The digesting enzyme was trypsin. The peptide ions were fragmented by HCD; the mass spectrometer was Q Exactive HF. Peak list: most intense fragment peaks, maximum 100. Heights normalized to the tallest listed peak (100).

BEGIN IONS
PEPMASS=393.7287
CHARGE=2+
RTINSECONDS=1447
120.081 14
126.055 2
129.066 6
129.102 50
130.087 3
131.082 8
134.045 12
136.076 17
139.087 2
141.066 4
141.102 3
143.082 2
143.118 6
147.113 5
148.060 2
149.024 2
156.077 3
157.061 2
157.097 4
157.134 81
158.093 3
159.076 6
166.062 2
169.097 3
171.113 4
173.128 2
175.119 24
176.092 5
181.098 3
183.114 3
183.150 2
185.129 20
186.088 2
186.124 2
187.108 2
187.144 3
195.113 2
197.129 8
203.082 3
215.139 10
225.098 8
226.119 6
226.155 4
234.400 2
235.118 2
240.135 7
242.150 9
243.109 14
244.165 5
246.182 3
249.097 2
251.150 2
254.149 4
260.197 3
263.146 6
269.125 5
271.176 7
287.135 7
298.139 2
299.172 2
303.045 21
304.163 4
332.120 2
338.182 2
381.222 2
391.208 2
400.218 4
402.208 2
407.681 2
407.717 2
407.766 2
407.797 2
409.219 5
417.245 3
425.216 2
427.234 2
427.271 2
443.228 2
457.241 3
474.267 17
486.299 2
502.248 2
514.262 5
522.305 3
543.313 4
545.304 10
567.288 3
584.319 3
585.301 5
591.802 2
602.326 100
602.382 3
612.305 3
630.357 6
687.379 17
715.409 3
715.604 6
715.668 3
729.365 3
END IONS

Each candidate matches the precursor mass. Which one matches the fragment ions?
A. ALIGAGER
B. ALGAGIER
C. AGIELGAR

Option B, ALGAGIER.

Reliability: firm
Labelled peaks: 129.07 internal GA; 143.12 internal LG-28; 157.13 a(2); 158.09 y(1)-17; 171.11 internal LG; 175.12 y(1); 185.13 b(2); 186.09 internal GAG; 242.15 b(3); 287.14 y(2)-17; 299.17 internal LGAG; 304.16 y(2); 400.22 y(3)-17; 417.25 y(3); 457.24 y(4)-17; 474.27 y(4); 545.30 y(5); 584.32 y(6)-18; 585.30 y(6)-17; 602.33 y(6); 715.41 y(7)